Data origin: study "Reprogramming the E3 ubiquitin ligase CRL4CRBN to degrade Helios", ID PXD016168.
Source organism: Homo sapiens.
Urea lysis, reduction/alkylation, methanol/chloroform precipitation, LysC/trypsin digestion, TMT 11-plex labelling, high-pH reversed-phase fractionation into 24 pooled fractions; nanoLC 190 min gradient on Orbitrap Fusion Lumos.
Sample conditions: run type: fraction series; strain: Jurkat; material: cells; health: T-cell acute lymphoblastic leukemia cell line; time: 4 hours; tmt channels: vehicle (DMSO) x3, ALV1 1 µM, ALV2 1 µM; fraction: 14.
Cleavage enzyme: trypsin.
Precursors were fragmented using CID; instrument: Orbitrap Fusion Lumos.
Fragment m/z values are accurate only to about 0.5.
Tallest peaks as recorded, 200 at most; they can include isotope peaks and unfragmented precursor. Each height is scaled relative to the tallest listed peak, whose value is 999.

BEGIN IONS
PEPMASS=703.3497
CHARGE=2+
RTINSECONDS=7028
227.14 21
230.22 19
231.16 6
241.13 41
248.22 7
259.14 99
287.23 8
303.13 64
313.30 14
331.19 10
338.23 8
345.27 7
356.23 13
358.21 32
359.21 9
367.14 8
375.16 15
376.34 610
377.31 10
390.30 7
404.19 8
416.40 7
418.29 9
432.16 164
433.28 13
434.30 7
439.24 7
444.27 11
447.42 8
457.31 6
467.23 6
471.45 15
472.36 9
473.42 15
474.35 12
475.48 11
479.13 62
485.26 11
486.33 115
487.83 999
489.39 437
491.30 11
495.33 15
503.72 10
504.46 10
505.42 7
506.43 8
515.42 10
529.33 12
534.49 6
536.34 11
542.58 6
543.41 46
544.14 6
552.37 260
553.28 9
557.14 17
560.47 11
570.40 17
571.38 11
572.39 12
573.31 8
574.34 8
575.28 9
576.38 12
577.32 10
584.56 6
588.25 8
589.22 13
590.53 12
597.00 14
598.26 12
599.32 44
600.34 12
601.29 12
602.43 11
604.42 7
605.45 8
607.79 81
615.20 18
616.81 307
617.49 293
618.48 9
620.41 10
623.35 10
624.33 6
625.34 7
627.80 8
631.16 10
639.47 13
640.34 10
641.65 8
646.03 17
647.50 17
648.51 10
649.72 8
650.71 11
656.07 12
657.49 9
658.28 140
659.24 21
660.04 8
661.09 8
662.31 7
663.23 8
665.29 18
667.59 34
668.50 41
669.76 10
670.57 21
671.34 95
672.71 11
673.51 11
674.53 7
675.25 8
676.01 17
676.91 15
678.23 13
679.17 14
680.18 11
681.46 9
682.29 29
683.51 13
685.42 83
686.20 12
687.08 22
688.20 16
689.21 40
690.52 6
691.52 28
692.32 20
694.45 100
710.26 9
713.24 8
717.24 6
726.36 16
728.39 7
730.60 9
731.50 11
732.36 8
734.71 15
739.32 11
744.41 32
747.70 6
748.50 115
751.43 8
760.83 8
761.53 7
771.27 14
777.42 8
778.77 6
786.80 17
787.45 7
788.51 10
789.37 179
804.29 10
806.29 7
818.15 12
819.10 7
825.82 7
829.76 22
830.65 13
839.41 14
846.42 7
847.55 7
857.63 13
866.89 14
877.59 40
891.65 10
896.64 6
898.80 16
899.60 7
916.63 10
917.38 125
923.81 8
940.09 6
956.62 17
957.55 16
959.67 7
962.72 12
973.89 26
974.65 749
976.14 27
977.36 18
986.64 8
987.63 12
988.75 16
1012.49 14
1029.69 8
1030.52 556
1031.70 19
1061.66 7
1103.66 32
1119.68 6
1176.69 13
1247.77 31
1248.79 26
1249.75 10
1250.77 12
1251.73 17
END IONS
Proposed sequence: (ac)-MEEPEMQLK(tmt)
Certainty: 99%
Mods: acetylation on the N-terminus and a TMT 6/10/11-plex tag on K9 | Mass error: +1.2 ppm | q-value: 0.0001 | Protein: BLOC-1-related complex subunit 8 (BORCS8, Q96FH0) | Location: 1-9 | Taxon: Homo sapiens | Order not shown by the fragments: none
Annotation: 303.13 is b2, 376.34 is y1, 377.31 is y1 M+1, 432.16 is b3, 433.28 is b3 M+1, 487.83 is y6 2+, 489.39 is y2, 543.41 is y7-H2O 2+, 552.37 is y7 2+, 607.79 is y8-H2O 2+, 616.81 is y8 2+, 617.49 is y3, 618.48 is y3 M+1, 658.28 is b5, 659.24 is b5 M+1, 694.45 is prec-H2O 2+, 748.50 is y4, 789.37 is b6, 877.59 is y5, 917.38 is b7, 974.65 is y6, 1030.52 is b8, 1031.70 is b8 M+1, 1103.66 is y7